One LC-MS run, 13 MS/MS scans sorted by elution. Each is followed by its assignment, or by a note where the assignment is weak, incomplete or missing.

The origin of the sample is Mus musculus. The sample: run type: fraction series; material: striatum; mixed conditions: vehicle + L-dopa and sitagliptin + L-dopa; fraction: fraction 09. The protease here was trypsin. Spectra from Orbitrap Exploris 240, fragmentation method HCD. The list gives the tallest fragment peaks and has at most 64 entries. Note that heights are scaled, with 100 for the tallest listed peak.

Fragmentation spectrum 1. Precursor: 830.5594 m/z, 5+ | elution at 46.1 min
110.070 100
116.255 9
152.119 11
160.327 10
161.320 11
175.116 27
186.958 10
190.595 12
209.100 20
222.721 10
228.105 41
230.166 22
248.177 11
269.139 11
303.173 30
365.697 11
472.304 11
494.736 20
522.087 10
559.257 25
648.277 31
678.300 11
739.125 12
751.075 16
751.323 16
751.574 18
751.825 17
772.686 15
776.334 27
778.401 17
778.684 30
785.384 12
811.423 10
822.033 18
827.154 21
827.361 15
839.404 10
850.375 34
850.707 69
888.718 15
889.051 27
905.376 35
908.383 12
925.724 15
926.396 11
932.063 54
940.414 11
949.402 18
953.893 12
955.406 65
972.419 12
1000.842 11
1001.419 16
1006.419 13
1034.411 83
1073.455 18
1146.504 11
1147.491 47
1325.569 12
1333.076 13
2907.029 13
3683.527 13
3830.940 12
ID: [TMT6plex]-C[Carbamidomethyl]EEQEELHAEDSEGLTTQWREEDEEEAAREQR via the M+1 peak
Estimated confidence: high, 85%
Assignments:
110.070 100 imm(H)
116.255 9 ?
152.119 11 ?
160.327 10 ?
161.320 11 ?
175.116 27 y1+
186.958 10 ?
190.595 12 ?
209.100 20 int(HA)
222.721 10 ?
228.105 41 ?
230.166 22 cleaved tag
248.177 11 ?
269.139 11 ?
303.173 30 y2+
365.697 11 y6++
472.304 11 ?
494.736 20 y8++
522.087 10 ?
559.257 25 y9++
648.277 31 b3+
678.300 11 b9++
739.125 12 ?
751.075 16 ?
751.323 16 ?
751.574 18 ?
751.825 17 ?
772.686 15 ?
776.334 27 b4+
778.401 17 ?
778.684 30 ?
785.384 12 ?
811.423 10 ?
822.033 18 ?
827.154 21 ?
827.361 15 ?
839.404 10 ?
850.375 34 y21+++
850.707 69 y21+++ isotope
888.718 15 y22+++
889.051 27 y22+++ isotope
905.376 35 b5+
908.383 12 ?
925.724 15 ?
926.396 11 ?
932.063 54 ?
940.414 11 ?
949.402 18 ?
953.893 12 ?
955.406 65 y24+++
972.419 12 y15-NH3++
1000.842 11 ?
1001.419 16 ?
1006.419 13 a6+
1034.411 83 b6+
1073.455 18 y17-NH3++
1146.504 11 ?
1147.491 47 b7+
1325.569 12 ?
1333.076 13 ?
2907.029 13 ?
3683.527 13 ?
3830.940 12 ?

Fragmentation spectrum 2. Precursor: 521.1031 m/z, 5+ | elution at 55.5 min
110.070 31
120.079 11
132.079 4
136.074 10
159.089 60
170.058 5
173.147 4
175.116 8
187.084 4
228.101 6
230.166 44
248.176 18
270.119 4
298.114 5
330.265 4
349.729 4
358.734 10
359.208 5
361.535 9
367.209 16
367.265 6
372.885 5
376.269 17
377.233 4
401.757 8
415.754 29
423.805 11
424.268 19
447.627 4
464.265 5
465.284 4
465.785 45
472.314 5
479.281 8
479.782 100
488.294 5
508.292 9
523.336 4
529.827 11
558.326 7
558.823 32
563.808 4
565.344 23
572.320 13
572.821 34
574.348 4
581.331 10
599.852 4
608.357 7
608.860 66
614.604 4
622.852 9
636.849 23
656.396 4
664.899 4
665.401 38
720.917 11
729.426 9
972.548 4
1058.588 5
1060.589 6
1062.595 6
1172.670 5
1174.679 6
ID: [TMT6plex]-EK[TMT6plex]NQWQLSADD[Dehydrated]LK[TMT6plex]K[TMT6plex]
Estimated confidence: moderate, 80%
Could also be: [TMT6plex]-EK[TMT6plex]NQWQLSAD[Dehydrated]DLK[TMT6plex]K[TMT6plex] (very low, 5%)
Too few site-determining ions to place the modification firmly.
Assignments under the best match:
110.070 31 ?
120.079 11 ?
132.079 4 ?
136.074 10 ?
159.089 60 imm(W)
170.058 5 ?
173.147 4 ?
175.116 8 ?
187.084 4 ?
228.101 6 ?
230.166 44 cleaved tag
248.176 18 ?
270.119 4 ?
298.114 5 ?
330.265 4 ?
349.729 4 b2-H2O++
358.734 10 b2++
359.208 5 b1+
361.535 9 ?
367.209 16 ?
367.265 6 y2++
372.885 5 ?
376.269 17 y1+
377.233 4 y6+++
401.757 8 ?
415.754 29 b3++
423.805 11 y3++
424.268 19 ?
447.627 4 ?
464.265 5 ?
465.284 4 ?
465.785 45 ?
472.314 5 y4++
479.281 8 ?
479.782 100 b4++
488.294 5 ?
508.292 9 ?
523.336 4 ?
529.827 11 y5++
558.326 7 ?
558.823 32 ?
563.808 4 ?
565.344 23 y6++
572.320 13 ?
572.821 34 b5++
574.348 4 ?
581.331 10 ?
599.852 4 y7-H2O++
608.357 7 ?
608.860 66 y7++
614.604 4 ?
622.852 9 ?
636.849 23 b6++
656.396 4 y8-H2O++
664.899 4 ?
665.401 38 y8++
720.917 11 y9-NH3++
729.426 9 y9++
972.548 4 ?
1058.588 5 ?
1060.589 6 ?
1062.595 6 ?
1172.670 5 ?
1174.679 6 ?

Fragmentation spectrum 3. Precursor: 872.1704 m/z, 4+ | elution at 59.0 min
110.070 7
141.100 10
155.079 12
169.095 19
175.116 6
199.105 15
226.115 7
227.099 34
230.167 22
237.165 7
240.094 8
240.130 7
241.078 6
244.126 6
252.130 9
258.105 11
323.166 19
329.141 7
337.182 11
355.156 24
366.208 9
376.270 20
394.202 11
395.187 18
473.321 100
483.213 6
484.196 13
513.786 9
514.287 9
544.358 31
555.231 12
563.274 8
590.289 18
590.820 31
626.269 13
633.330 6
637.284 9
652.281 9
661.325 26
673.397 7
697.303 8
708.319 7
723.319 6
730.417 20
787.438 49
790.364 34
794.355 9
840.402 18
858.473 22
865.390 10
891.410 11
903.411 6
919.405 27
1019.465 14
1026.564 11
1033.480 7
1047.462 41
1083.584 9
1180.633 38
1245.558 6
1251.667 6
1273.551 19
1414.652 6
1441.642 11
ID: unknown

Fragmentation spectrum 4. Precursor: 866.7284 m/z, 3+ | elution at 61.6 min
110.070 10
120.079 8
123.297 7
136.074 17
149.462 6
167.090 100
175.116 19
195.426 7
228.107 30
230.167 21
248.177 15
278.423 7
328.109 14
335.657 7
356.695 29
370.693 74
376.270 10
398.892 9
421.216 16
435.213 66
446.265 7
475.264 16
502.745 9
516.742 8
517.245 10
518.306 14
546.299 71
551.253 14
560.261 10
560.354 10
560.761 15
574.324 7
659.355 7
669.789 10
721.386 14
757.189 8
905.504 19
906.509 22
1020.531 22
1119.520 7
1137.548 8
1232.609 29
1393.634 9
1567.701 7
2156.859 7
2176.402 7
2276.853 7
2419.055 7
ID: [TMT6plex]-SGTAH[Carbamidomethyl]EYSSC[Carbamidomethyl]PDDAIFQSLAR
Estimated confidence: moderate, 75%
Assignments:
110.070 10 imm(H)
120.079 8 imm(F)
123.297 7 ?
136.074 17 imm(Y)
149.462 6 ?
167.090 100 ?
175.116 19 y1+
195.426 7 ?
228.107 30 ?
230.167 21 cleaved tag
248.177 15 ?
278.423 7 ?
328.109 14 int(PDD)
335.657 7 ?
356.695 29 ?
370.693 74 b5++
376.270 10 ?
398.892 9 ?
421.216 16 ?
435.213 66 b6++
446.265 7 y4+
475.264 16 b3+
502.745 9 ?
516.742 8 b7++
517.245 10 b7++ isotope
518.306 14 a4+
546.299 71 b4+
551.253 14 b8-H2O++
560.261 10 b8++
560.354 10 ?
560.761 15 ?
574.324 7 y5+
659.355 7 ?
669.789 10 ?
721.386 14 y6+
757.189 8 ?
905.504 19 y8+
906.509 22 y8+ isotope
1020.531 22 y9+
1119.520 7 ?
1137.548 8 ?
1232.609 29 y11+
1393.634 9 ?
1567.701 7 ?
2156.859 7 ?
2176.402 7 ?
2276.853 7 ?
2419.055 7 ?

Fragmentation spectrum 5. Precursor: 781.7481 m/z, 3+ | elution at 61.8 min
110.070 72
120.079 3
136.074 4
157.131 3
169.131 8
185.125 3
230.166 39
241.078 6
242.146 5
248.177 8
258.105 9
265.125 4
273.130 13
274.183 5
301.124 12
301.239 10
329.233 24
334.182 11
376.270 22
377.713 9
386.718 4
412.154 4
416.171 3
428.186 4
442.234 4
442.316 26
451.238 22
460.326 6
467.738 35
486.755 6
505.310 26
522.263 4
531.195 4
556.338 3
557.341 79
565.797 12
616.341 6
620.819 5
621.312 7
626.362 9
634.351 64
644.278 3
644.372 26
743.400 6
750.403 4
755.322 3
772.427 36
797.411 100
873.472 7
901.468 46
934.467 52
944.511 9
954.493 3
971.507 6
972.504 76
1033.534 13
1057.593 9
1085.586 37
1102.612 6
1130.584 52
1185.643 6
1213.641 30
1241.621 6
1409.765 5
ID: [TMT6plex]-VLN[Deamidated]SQEALQPVHYEEK[TMT6plex]
Estimated confidence: very high, 99%
Assignments:
110.070 72 imm(H)
120.079 3 ?
136.074 4 imm(Y)
157.131 3 int(AL-CO)
169.131 8 ?
185.125 3 int(AL)
230.166 39 cleaved tag
241.078 6 ?
242.146 5 int(LQ)
248.177 8 ?
258.105 9 int(QE)
265.125 4 ?
273.130 13 int(HY-CO)
274.183 5 ?
301.124 12 int(HY)
301.239 10 a1+
329.233 24 b1+
334.182 11 int(PVH)
376.270 22 y1+
377.713 9 ?
386.718 4 ?
412.154 4 ?
416.171 3 int(SQEA)
428.186 4 ?
442.234 4 ?
442.316 26 b2+
451.238 22 ?
460.326 6 ?
467.738 35 y5++
486.755 6 ?
505.310 26 y2+
522.263 4 ?
531.195 4 ?
556.338 3 ?
557.341 79 b3+
565.797 12 y7++
616.341 6 y3-H2O+
620.819 5 y8-H2O++
621.312 7 y8-NH3++
626.362 9 b4-H2O+
634.351 64 y3+
644.278 3 ?
644.372 26 b4+
743.400 6 ?
750.403 4 ?
755.322 3 int(PVHYEE)
772.427 36 b5+
797.411 100 y4+
873.472 7 a6+
901.468 46 b6+
934.467 52 y5+
944.511 9 a7+
954.493 3 b7-H2O+
971.507 6 ?
972.504 76 b7+
1033.534 13 y6+
1057.593 9 a8+
1085.586 37 b8+
1102.612 6 ?
1130.584 52 y7+
1185.643 6 a9+
1213.641 30 b9+
1241.621 6 y8-NH3+
1409.765 5 b11+

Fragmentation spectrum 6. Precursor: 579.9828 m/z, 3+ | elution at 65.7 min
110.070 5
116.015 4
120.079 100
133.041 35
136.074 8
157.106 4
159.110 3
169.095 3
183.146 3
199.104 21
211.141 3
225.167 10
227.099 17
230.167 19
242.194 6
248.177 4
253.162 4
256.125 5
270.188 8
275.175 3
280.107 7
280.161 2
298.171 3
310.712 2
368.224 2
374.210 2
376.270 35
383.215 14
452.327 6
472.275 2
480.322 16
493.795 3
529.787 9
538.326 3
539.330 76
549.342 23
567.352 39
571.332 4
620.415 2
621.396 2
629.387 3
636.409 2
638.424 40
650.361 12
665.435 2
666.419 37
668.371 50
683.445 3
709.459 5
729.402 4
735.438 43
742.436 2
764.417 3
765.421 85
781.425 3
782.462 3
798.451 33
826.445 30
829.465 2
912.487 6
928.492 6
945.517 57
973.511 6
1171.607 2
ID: RIPLSVC[Carbamidomethyl]FPEYK[TMT6plex]
Estimated confidence: very high, 99%
Assignments:
110.070 5 ?
116.015 4 ?
120.079 100 imm(F)
133.041 35 imm(C(cam))
136.074 8 imm(Y)
157.106 4 ?
159.110 3 ?
169.095 3 ?
183.146 3 int(IP-CO)
199.104 21 int(PE-CO)
211.141 3 int(IP)
225.167 10 ?
227.099 17 int(PE)
230.167 19 cleaved tag
242.194 6 a2+
248.177 4 ?
253.162 4 b2-NH3+
256.125 5 ?
270.188 8 b2+
275.175 3 b5-H2O++
280.107 7 ?
280.161 2 int(PLS-H2O)
298.171 3 int(PLS)
310.712 2 ?
368.224 2 ?
374.210 2 y4-H2O++
376.270 35 y1+
383.215 14 y4++
452.327 6 a4+
472.275 2 ?
480.322 16 b4+
493.795 3 ?
529.787 9 ?
538.326 3 ?
539.330 76 y2+
549.342 23 b5-H2O+
567.352 39 b5+
571.332 4 ?
620.415 2 ?
621.396 2 ?
629.387 3 ?
636.409 2 ?
638.424 40 a6+
650.361 12 y3-H2O+
665.435 2 ?
666.419 37 b6+
668.371 50 y3+
683.445 3 ?
709.459 5 ?
729.402 4 ?
735.438 43 ?
742.436 2 ?
764.417 3 ?
765.421 85 y4+
781.425 3 ?
782.462 3 ?
798.451 33 a7+
826.445 30 b7+
829.465 2 ?
912.487 6 y5+
928.492 6 ?
945.517 57 a8+
973.511 6 b8+
1171.607 2 ?

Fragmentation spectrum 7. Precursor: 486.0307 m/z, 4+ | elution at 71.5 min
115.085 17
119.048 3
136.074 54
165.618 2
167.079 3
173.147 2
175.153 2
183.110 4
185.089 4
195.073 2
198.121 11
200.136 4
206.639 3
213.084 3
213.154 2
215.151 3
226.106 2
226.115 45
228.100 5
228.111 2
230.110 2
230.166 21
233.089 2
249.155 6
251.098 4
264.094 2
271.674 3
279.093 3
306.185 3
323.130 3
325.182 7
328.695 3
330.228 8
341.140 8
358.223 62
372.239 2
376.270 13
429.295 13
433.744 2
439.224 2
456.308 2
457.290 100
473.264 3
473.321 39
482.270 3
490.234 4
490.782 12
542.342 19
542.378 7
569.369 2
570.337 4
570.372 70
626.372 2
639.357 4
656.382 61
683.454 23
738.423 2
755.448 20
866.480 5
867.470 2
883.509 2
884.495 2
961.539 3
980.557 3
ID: [TMT6plex]-QVLLYDPQVNS[Dehydrated]PK[TMT6plex]
Estimated confidence: high, 90%
Assignments:
115.085 17 ?
119.048 3 ?
136.074 54 imm(Y)
165.618 2 ?
167.079 3 int(S[Dehydrated]P)
173.147 2 ?
175.153 2 ?
183.110 4 ?
185.089 4 int(DP-CO)
195.073 2 ?
198.121 11 int(PQ-CO)
200.136 4 ?
206.639 3 ?
213.084 3 int(DP)
213.154 2 int(VL)
215.151 3 ?
226.106 2 ?
226.115 45 int(PQ)
228.100 5 ?
228.111 2 ?
230.110 2 ?
230.166 21 cleaved tag
233.089 2 ?
249.155 6 ?
251.098 4 int(YD-CO)
264.094 2 ?
271.674 3 y3++
279.093 3 int(YD)
306.185 3 ?
323.130 3 ?
325.182 7 int(PQV)
328.695 3 y4++
330.228 8 a1+
341.140 8 int(DPQ)
358.223 62 b1+
372.239 2 ?
376.270 13 y1+
429.295 13 a2+
433.744 2 y6-NH3++
439.224 2 int(PQVN)
456.308 2 ?
457.290 100 b2+
473.264 3 ?
473.321 39 y2+
482.270 3 y7-NH3++
490.234 4 ?
490.782 12 y7++
542.342 19 y3+
542.378 7 a3+
569.369 2 ?
570.337 4 ?
570.372 70 b3+
626.372 2 ?
639.357 4 y4-NH3+
656.382 61 y4+
683.454 23 b4+
738.423 2 y5-NH3+
755.448 20 y5+
866.480 5 y6-NH3+
867.470 2 ?
883.509 2 y6+
884.495 2 ?
961.539 3 b6+
980.557 3 y7+

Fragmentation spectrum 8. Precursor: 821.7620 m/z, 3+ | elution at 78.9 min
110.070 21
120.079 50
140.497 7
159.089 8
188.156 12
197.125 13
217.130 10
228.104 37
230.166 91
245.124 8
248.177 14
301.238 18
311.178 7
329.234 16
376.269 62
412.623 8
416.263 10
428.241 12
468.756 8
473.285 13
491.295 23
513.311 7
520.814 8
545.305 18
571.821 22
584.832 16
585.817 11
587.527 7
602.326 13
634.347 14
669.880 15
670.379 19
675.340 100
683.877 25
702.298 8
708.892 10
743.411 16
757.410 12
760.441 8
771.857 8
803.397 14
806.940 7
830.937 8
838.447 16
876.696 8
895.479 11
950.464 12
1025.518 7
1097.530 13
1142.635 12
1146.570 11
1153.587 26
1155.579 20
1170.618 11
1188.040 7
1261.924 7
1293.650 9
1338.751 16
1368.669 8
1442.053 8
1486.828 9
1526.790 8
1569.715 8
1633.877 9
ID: [TMT6plex]-VSEGPRPFAPVFFQS[Dehydrated]DDK[TMT6plex]
Estimated confidence: low, 50%
Could also be: [TMT6plex]-VSEGPRPFAPVFFQSD[Dehydrated]DK[TMT6plex] (very low, 30%); [TMT6plex]-VSEGPRPFAPVFFQSDD[Dehydrated]K[TMT6plex] (very low, 10%)
Too few site-determining ions to place the modification firmly.
Assignments under the best match:
110.070 21 ?
120.079 50 imm(F)
140.497 7 ?
159.089 8 ?
188.156 12 ?
197.125 13 int(PV)
217.130 10 int(PF-CO)
228.104 37 ?
230.166 91 cleaved tag
245.124 8 int(PF)
248.177 14 ?
301.238 18 a1+
311.178 7 int(GPR)
329.234 16 b1+
376.269 62 y1+
412.623 8 ?
416.263 10 b2+
428.241 12 b6++
468.756 8 ?
473.285 13 y2-H2O+
491.295 23 y2+
513.311 7 ?
520.814 8 ?
545.305 18 b3+
571.821 22 ?
584.832 16 ?
585.817 11 b9++
587.527 7 ?
602.326 13 b4+
634.347 14 b10++
669.880 15 ?
670.379 19 ?
675.340 100 y4+
683.877 25 b11++
702.298 8 ?
708.892 10 ?
743.411 16 ?
757.410 12 b12++
760.441 8 ?
771.857 8 ?
803.397 14 y5+
806.940 7 ?
830.937 8 b13++
838.447 16 b6-NH3+
876.696 8 ?
895.479 11 ?
950.464 12 y6+
1025.518 7 ?
1097.530 13 y7+
1142.635 12 ?
1146.570 11 ?
1153.587 26 ?
1155.579 20 ?
1170.618 11 ?
1188.040 7 ?
1261.924 7 ?
1293.650 9 y9+
1338.751 16 ?
1368.669 8 ?
1442.053 8 ?
1486.828 9 ?
1526.790 8 ?
1569.715 8 ?
1633.877 9 ?

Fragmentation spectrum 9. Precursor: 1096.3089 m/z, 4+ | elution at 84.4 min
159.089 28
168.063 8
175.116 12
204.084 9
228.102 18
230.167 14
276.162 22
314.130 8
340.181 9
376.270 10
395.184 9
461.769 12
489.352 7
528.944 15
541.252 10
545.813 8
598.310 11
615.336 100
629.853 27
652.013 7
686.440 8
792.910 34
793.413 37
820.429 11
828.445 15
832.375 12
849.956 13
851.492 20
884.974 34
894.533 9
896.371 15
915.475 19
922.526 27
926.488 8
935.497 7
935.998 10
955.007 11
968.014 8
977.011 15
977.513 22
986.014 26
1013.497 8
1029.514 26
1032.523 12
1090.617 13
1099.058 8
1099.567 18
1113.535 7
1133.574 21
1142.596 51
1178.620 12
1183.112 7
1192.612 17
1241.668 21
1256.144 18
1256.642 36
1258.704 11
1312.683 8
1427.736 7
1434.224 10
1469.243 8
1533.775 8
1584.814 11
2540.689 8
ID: [TMT6plex]-RSQIHAPAPAPNDLATTPESVQLQDSWVLNSNVPLETR via the M+1 peak
Estimated confidence: very high, 98%
Assignments:
159.089 28 imm(W)
168.063 8 ?
175.116 12 y1+
204.084 9 ?
228.102 18 ?
230.167 14 cleaved tag
276.162 22 y2+
314.130 8 int(PES)
340.181 9 int(PLE)
376.270 10 ?
395.184 9 ?
461.769 12 b6++
489.352 7 ?
528.944 15 b13+++
541.252 10 int(PESVQ)
545.813 8 b8++
598.310 11 y5-NH3+
615.336 100 y5+
629.853 27 b10++
652.013 7 ?
686.440 8 ?
792.910 34 b13++
793.413 37 b13++ isotope
820.429 11 ?
828.445 15 y7+
832.375 12 ?
849.956 13 ?
851.492 20 b5+
884.974 34 b15++
894.533 9 a6+
896.371 15 ?
915.475 19 y8+
922.526 27 b6+
926.488 8 b16-H2O++
935.497 7 b16++
935.998 10 b16++ isotope
955.007 11 ?
968.014 8 ?
977.011 15 b17-H2O++
977.513 22 b17-NH3++
986.014 26 b17++
1013.497 8 ?
1029.514 26 y9+
1032.523 12 ?
1090.617 13 b8+
1099.058 8 b19++
1099.567 18 b19++ isotope
1113.535 7 ?
1133.574 21 b20-H2O++
1142.596 51 y10+
1178.620 12 ?
1183.112 7 b21-H2O++
1192.612 17 ?
1241.668 21 y11+
1256.144 18 b22++
1256.642 36 b22++ isotope
1258.704 11 b10+
1312.683 8 b23++
1427.736 7 y12+
1434.224 10 b25++
1469.243 8 ?
1533.775 8 ?
1584.814 11 b13+
2540.689 8 ?

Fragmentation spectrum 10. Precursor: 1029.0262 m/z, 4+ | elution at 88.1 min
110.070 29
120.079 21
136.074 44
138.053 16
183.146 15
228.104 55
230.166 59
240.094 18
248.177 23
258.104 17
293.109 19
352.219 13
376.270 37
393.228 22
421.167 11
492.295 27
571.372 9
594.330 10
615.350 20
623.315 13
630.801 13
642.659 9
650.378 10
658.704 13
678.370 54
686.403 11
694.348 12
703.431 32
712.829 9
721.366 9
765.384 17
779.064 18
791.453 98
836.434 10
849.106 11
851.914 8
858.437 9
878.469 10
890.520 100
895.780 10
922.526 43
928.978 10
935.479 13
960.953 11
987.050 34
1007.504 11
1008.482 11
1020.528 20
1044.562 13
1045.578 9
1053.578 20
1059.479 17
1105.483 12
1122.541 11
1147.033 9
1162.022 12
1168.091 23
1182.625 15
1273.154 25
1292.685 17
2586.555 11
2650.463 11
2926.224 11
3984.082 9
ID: [TMT6plex]-YVWLVYEQEQPLSC[Carbamidomethyl]DEPILSNK[TMT6plex]SGDNRGK[TMT6plex] via the M+1 peak
Estimated confidence: high, 95%
Assignments:
110.070 29 ?
120.079 21 ?
136.074 44 imm(Y)
138.053 16 ?
183.146 15 ?
228.104 55 ?
230.166 59 cleaved tag
240.094 18 int(EQ-H2O)
248.177 23 ?
258.104 17 int(EQ)
293.109 19 int(YE)
352.219 13 y4++
376.270 37 y1+
393.228 22 b1+
421.167 11 int(YEQ)
492.295 27 b2+
571.372 9 ?
594.330 10 ?
615.350 20 y13+++
623.315 13 ?
630.801 13 ?
642.659 9 ?
650.378 10 a3+
658.704 13 ?
678.370 54 b3+
686.403 11 y4-NH3+
694.348 12 ?
703.431 32 y4+
712.829 9 ?
721.366 9 ?
765.384 17 ?
779.064 18 y17+++
791.453 98 b4+
836.434 10 ?
849.106 11 y19+++
851.914 8 ?
858.437 9 ?
878.469 10 ?
890.520 100 b5+
895.780 10 ?
922.526 43 y13++
928.978 10 ?
935.479 13 ?
960.953 11 ?
987.050 34 y14++
1007.504 11 ?
1008.482 11 ?
1020.528 20 ?
1044.562 13 y15++
1045.578 9 ?
1053.578 20 b6+
1059.479 17 ?
1105.483 12 ?
1122.541 11 ?
1147.033 9 ?
1162.022 12 ?
1168.091 23 y17++
1182.625 15 b7+
1273.154 25 y19++
1292.685 17 ?
2586.555 11 ?
2650.463 11 ?
2926.224 11 ?
3984.082 9 ?

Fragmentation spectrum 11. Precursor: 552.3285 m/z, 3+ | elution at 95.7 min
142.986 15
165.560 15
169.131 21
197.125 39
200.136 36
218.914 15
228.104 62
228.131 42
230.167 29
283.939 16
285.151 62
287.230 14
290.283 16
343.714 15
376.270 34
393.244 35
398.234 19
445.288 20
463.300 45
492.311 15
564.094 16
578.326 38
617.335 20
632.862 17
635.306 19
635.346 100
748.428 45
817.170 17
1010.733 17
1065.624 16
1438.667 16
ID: NLGIPVITVLGDSK[TMT6plex]
Estimated confidence: very high, 99%
Assignments:
142.986 15 ?
165.560 15 ?
169.131 21 int(PV-CO)
197.125 39 int(PV)
200.136 36 a2+
218.914 15 ?
228.104 62 ?
228.131 42 b2+
230.167 29 cleaved tag
283.939 16 ?
285.151 62 b3+
287.230 14 ?
290.283 16 ?
343.714 15 ?
376.270 34 y1+
393.244 35 ?
398.234 19 b4+
445.288 20 y2-H2O+
463.300 45 y2+
492.311 15 ?
564.094 16 ?
578.326 38 y3+
617.335 20 y4-H2O+
632.862 17 ?
635.306 19 ?
635.346 100 y4+
748.428 45 y5+
817.170 17 ?
1010.733 17 ?
1065.624 16 ?
1438.667 16 ?

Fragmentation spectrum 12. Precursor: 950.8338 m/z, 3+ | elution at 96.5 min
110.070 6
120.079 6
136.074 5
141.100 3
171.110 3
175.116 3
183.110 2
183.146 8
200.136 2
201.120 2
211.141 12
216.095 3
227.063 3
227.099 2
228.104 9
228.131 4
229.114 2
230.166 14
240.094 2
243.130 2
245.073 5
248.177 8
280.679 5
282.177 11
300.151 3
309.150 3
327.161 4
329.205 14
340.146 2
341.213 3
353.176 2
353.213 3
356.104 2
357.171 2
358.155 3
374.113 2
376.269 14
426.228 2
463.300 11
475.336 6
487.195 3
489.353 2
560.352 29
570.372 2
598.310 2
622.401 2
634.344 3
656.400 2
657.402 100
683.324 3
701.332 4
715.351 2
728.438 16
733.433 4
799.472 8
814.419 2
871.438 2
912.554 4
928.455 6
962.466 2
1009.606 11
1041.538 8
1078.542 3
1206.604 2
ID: VASSVEQLNIIEDEVSQPLAAPPSK[TMT6plex]
Estimated confidence: high, 90%
Assignments:
110.070 6 ?
120.079 6 ?
136.074 5 ?
141.100 3 ?
171.110 3 b2+
175.116 3 ?
183.110 2 ?
183.146 8 int(PL-CO)
200.136 2 int(LN-CO)
201.120 2 int(VE-CO)
211.141 12 int(PL)
216.095 3 int(SQ)
227.063 3 int(ED-H2O)
227.099 2 ?
228.104 9 ?
228.131 4 int(LN)
229.114 2 int(VE)
230.166 14 cleaved tag
240.094 2 ?
243.130 2 int(IE)
245.073 5 int(ED)
248.177 8 ?
280.679 5 y3++
282.177 11 int(PLA)
300.151 3 ?
309.150 3 ?
327.161 4 b4-H2O+
329.205 14 y4++
340.146 2 int(IED-H2O)
341.213 3 int(LNI)
353.176 2 int(APPS)
353.213 3 int(PLAA)
356.104 2 int(EDE-H2O)
357.171 2 int(VEQ)
358.155 3 int(IED)
374.113 2 int(EDE)
376.269 14 y1+
426.228 2 b5-H2O+
463.300 11 y2+
475.336 6 ?
487.195 3 int(IEDE)
489.353 2 ?
560.352 29 y3+
570.372 2 ?
598.310 2 ?
622.401 2 ?
634.344 3 ?
656.400 2 ?
657.402 100 y4+
683.324 3 b7-H2O+
701.332 4 b7+
715.351 2 ?
728.438 16 y5+
733.433 4 ?
799.472 8 y6+
814.419 2 b8+
871.438 2 ?
912.554 4 y7+
928.455 6 b9+
962.466 2 ?
1009.606 11 y8+
1041.538 8 b10+
1078.542 3 ?
1206.604 2 ?

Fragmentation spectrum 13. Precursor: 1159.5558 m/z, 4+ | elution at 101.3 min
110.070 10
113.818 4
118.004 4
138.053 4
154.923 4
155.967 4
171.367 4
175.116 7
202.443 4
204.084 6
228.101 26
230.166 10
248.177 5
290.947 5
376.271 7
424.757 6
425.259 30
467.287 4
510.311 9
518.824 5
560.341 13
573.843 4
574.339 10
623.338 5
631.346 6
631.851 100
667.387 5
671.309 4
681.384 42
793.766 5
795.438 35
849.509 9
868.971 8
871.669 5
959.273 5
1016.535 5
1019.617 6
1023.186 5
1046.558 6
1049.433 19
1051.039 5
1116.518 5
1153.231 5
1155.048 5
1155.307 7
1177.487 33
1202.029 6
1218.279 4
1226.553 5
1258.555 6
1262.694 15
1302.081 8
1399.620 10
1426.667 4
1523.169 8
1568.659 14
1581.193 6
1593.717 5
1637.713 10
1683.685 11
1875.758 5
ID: [TMT6plex]-K[TMT6plex]FDLGQDVIDFTGHSLALYRTDDYLDQPC[Carbamidomethyl]C[Carbamidomethyl]ETINR via the M+1 peak
Estimated confidence: high, 90%
Assignments:
110.070 10 imm(H)
113.818 4 ?
118.004 4 ?
138.053 4 ?
154.923 4 ?
155.967 4 ?
171.367 4 ?
175.116 7 y1+
202.443 4 ?
204.084 6 ?
228.101 26 ?
230.166 10 cleaved tag
248.177 5 ?
290.947 5 ?
376.271 7 ?
424.757 6 ?
425.259 30 b3++
467.287 4 ?
510.311 9 b5++
518.824 5 ?
560.341 13 ?
573.843 4 ?
574.339 10 b6++
623.338 5 b7-NH3++
631.346 6 ?
631.851 100 b7++
667.387 5 ?
671.309 4 ?
681.384 42 b8++
793.766 5 ?
795.438 35 b10++
849.509 9 b3+
868.971 8 b11++
871.669 5 ?
959.273 5 ?
1016.535 5 b14++
1019.617 6 b5+
1023.186 5 ?
1046.558 6 ?
1049.433 19 y8+
1051.039 5 b15-H2O++
1116.518 5 ?
1153.231 5 ?
1155.048 5 parent-NH3++++
1155.307 7 parent-NH3++++ isotope
1177.487 33 y9+
1202.029 6 y19++
1218.279 4 ?
1226.553 5 ?
1258.555 6 y20++
1262.694 15 b7+
1302.081 8 y21++
1399.620 10 ?
1426.667 4 ?
1523.169 8 y25++
1568.659 14 y12+
1581.193 6 ?
1593.717 5 ?
1637.713 10 ?
1683.685 11 y13+
1875.758 5 ?